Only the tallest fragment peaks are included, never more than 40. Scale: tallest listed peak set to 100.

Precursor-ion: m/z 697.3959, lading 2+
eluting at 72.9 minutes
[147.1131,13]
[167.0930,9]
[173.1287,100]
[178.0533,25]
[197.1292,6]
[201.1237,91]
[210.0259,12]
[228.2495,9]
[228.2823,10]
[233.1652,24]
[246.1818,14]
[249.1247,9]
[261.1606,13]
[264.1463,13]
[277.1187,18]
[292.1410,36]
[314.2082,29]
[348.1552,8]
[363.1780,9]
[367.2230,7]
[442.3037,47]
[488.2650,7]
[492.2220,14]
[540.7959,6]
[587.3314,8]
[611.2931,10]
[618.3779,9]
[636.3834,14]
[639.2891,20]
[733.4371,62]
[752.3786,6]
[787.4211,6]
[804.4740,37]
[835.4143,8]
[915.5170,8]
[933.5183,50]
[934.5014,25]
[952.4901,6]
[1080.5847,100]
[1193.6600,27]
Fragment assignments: 147.1131 y_1; 246.1818 y_2; 442.3037 y_4; 636.3834 y_5; 733.4371 y_6; 367.2230 y_6²⁺; 804.4740 y_7; 933.5183 y_8; 1080.5847 y_9; 540.7959 y_9²⁺; 1193.6600 y_10; 201.1237 b_2; 314.2082 b_3; 952.4901 b_8; 173.1287 a_2; 197.1292 internal PV; 233.1652 internal IF-CO; 249.1247 internal FE-CO; 261.1606 internal IF; 264.1463 internal PH[Carbamidomethyl]-CO; 277.1187 internal FE; 292.1410 internal PH[Carbamidomethyl]; 348.1552 internal FEA; 363.1780 internal APH[Carbamidomethyl]; 488.2650 internal PH[Carbamidomethyl]PV; 492.2220 internal EAPH[Carbamidomethyl]; 587.3314 internal PH[Carbamidomethyl]PVV
ID: SLIFEAPH[Carbamidomethyl]PVVK
Assignment confidence: fairly high, 90%
Mass error: +0.5 ppm
Explained intensity: 83%
Cleavages seen: 9 of 11
Order taken from the database: S1-L2, P9-V10

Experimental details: This sample is of Temnothorax nylanderi origin. Proteins were proteolysed with trypsin. Instrument and fragmentation method: Q Exactive HF, HCD.